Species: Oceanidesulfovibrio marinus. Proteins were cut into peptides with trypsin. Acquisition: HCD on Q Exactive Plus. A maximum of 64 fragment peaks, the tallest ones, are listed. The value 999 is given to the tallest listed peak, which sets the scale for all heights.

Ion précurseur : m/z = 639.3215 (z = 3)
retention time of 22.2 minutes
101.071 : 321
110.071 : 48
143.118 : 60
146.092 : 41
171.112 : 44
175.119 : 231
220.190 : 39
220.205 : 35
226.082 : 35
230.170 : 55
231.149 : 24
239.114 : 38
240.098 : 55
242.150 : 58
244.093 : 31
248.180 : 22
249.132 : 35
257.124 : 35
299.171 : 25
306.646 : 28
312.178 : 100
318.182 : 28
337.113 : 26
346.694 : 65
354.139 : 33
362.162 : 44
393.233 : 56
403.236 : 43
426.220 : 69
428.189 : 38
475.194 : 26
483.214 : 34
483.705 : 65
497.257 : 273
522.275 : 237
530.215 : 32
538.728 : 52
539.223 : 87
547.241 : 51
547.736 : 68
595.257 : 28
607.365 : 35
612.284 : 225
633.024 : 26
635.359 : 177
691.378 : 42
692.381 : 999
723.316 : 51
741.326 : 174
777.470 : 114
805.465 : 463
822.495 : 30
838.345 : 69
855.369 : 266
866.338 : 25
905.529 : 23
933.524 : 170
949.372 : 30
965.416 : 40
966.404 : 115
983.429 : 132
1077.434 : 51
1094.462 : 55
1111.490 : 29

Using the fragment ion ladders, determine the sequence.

Charge 3+ and m/z 639.3215 put the neutral mass of the precursor at 1914.943 Da.

The y-ion series, read from the C-terminus, with a start of 19.018 (water plus a proton):
y1 175.119: +156.101 = R
y2 312.178: +137.059 = H
y3 426.220: +114.042 = N
y4 497.257: +71.037 = A
y5 612.284: +115.027 = D
y6 741.326: +129.042 = E
y7 855.369: +114.043 = N
y8 983.429: +128.060 = Q
y9 1111.490: +128.061 = Q
Gap from the last y ion to MH+: 804.46 = an unresolved gap

The b series is read from the N-terminus and starts from a proton (1.007):
b1 393.233: +392.226 = Y with the terminal +229.16
b2 522.275: +129.042 = E
b3 635.359: +113.084 = L/I
b4 692.381: +57.022 = G
b5 805.465: +113.084 = L/I
b6 933.524: +128.059 = Q

The spectrum matches [TMT6plex]-YELGLQQNEDANHR, whose calculated mass is 1914.939 Da. Telling L from I takes more than these masses.

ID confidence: 0.99
What each peak is: y1 (175.119), y2 (312.178), y3 (426.220), y4 (497.257), y4(2+) (249.132), y5 (612.284), y5(2+) (306.646), y6 (741.326), y7 (855.369), y7(2+) (428.189), y8 (983.429), y9 (1111.490), b1 (393.233), b2 (522.275), b3 (635.359), b4 (692.381), b5 (805.465), b6 (933.524), y5-17 (595.257), y6-18 (723.316), y6-18(2+) (362.162), y7-17 (838.345), y8-18 (965.416), y8-17 (966.404), y8-18(2+) (483.214), y8-17(2+) (483.705), y9-17 (1094.462), y9-18(2+) (547.241), y9-17(2+) (547.736), a3 (607.365), a5 (777.470), a6 (905.529), int. LG-28 (143.118), int. LG (171.112), int. NE-18 (226.082), int. LQ (242.150), int. NE (244.093), int. QQ (257.124), int. GLQ (299.171), imm(Q) (101.071), imm(H) (110.071), intact tag (230.170)